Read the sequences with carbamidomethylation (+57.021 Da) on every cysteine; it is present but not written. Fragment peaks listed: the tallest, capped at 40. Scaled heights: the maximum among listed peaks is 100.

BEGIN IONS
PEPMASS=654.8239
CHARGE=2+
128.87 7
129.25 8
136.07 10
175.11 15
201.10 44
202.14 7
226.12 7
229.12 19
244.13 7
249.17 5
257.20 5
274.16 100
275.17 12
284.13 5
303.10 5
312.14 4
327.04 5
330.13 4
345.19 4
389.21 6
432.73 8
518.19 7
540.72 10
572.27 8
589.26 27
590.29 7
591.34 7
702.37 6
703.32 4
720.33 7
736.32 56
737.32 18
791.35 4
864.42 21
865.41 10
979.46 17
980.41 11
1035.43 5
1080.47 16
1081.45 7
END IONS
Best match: DLTDKFAEDVR
Match confidence: confident
Molecular formula: C56H89N15O21
Precursor error: -1.9 ppm
Bond coverage: 9 of 10
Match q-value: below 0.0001
Protein match: ATP synthase subunit delta (atpH, Q112Z5)
Location: 24-34
Species: Trichodesmium erythraeum
Residues the ladder does not order: D1-L2
Peak assignments: y2 (274.16), y6 (736.32), a2 (201.10), y5 (589.26), y7 (864.42), b2 (229.12), y6 iso1 (737.32), y8 (979.46), y9 (1080.47), y1 (175.11), y8 iso1 (980.41), y7 iso1 (865.41), y9^2 (540.72), y5-NH3 (572.27), y7^2 (432.73), y9 iso1 (1081.45), b6 (720.33), y4 (518.19), y5 iso1 (590.29), y3 (389.21), b6-H2O (702.37), y2-NH3 (257.20), b9 (1035.43), b3 (330.13), b7 (791.35), b3-H2O (312.14)

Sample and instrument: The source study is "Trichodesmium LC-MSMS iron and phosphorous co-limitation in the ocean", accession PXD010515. The biological source of the sample is Trichodesmium erythraeum IMS101. Sample details: strain: IMS101. The digestion used trypsin. The spectra were recorded on Orbitrap Fusion. Fragment masses are of low resolution, good to about 0.5 m/z.